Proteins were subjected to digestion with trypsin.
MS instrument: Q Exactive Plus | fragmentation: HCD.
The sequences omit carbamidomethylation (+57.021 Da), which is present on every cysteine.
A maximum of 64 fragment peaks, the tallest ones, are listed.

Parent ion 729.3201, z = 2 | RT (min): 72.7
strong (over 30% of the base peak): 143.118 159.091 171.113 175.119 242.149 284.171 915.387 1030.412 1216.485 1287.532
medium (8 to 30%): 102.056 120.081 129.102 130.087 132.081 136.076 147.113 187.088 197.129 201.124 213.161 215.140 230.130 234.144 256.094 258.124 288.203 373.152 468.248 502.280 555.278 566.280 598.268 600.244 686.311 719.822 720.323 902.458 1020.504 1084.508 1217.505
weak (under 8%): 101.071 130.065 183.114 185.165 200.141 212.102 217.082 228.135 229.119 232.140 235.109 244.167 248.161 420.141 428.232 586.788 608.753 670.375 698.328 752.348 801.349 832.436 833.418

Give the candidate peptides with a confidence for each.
{"AVAWDNDMSSFSK": "firm"}

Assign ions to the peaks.
147.113 = y1; 234.144 = y2; 468.248 = y4; 555.278 = y5; 686.311 = y6; 801.349 = y7; 915.387 = y8; 1030.412 = y9; 1216.485 = y10; 608.753 = y10^2; 1287.532 = y11; 171.113 = b2; 242.149 = b3; 428.232 = b4; 129.102 = y1-H2O; 130.087 = y1-NH3; 600.244 = y10-NH3^2; 143.118 = a2; 720.323 = precursor-H2O^2; 230.130 = internal-AW-CO; 235.109 = internal-SF; 258.124 = internal-AW; 373.152 = internal-AWD; 120.081 = immonium F; 159.091 = immonium W

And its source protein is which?
Terpene synthase (Mp_3g18500, A0AAF6B280), residues 343 to 355.

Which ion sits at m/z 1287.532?
The peak at m/z 1287.532 comes from y11, that is, the last 11 residues (AWDNDMSSFSK), charge 1+.